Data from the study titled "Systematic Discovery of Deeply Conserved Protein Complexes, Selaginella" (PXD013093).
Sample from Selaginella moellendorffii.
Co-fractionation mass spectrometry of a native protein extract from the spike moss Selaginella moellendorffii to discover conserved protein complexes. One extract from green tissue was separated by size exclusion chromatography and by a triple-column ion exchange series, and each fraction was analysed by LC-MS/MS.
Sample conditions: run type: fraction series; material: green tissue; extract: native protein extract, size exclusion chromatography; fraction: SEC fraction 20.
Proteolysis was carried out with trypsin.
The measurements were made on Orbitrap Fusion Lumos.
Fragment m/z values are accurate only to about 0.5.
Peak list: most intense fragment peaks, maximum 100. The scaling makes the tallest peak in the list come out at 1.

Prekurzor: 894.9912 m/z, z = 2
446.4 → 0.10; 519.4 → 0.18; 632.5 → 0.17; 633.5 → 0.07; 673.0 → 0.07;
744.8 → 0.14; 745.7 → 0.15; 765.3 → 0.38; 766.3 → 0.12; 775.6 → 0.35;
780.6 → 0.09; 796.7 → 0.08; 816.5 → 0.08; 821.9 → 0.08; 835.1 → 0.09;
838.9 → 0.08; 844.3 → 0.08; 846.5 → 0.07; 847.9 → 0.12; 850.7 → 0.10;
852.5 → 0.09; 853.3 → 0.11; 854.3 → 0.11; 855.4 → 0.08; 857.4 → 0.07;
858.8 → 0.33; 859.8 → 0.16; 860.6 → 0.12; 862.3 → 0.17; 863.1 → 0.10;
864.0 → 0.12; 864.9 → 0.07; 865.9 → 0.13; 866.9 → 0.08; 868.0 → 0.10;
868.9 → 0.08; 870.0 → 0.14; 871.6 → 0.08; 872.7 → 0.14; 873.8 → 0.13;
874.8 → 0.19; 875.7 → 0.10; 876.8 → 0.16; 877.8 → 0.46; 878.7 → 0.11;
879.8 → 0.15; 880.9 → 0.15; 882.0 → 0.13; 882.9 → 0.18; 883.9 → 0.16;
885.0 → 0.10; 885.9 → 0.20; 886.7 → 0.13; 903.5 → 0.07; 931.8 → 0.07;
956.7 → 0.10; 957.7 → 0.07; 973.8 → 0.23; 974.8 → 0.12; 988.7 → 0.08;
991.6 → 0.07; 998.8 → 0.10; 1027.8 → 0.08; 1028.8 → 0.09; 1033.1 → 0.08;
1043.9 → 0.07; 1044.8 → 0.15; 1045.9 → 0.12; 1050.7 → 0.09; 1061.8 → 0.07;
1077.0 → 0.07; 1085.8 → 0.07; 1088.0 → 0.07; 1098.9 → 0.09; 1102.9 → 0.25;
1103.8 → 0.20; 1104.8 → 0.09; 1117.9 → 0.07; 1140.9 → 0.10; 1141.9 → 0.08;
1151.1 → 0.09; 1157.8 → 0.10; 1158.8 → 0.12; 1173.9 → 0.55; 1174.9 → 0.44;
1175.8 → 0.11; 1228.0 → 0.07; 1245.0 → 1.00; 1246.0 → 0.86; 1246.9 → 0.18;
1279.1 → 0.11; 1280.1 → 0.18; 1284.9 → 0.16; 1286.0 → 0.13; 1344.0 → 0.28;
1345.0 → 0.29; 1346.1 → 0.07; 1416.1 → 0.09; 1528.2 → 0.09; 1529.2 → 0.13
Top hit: LFNAVAAEDLIIKEDK
Match confidence: confident, 99%
Alternative assignments: none found
Modifications: none; Chemical formula: C81H133N19O26; Theoretical neutral mass: 1787.9669 Da; Error: +0.5 ppm; Explained intensity: 46%; Cleavages seen: 12 of 15; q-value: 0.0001; Organism: Selaginella moellendorffii; Observed mass: 1787.968 Da
What each peak is: {"y4": 519.4, "y5": 632.5, "y6": 745.7, "y7": 858.8, "y8": 973.8, "y9": 1102.9, "y10": 1173.9, "y11": 1245.0, "y12": 1344.0, "y14": 1529.2, "y14²⁺": 765.3, "y15²⁺": 838.9, "b4": 446.4, "b9": 931.8, "b10": 1044.8, "b11": 1157.8, "b14": 1528.2, "y8-NH3": 956.7, "y9-NH3": 1085.8, "y11-NH3": 1228.0, "b10-NH3": 1027.8, "y5 isotope": 633.5, "y7 isotope": 859.8, "y8-NH3 isotope": 957.7, "y8 isotope": 974.8, "b10 isotope": 1045.9, "y9 isotope": 1103.8, "y10 isotope": 1174.9, "y11 isotope": 1246.0, "y12 isotope": 1345.0}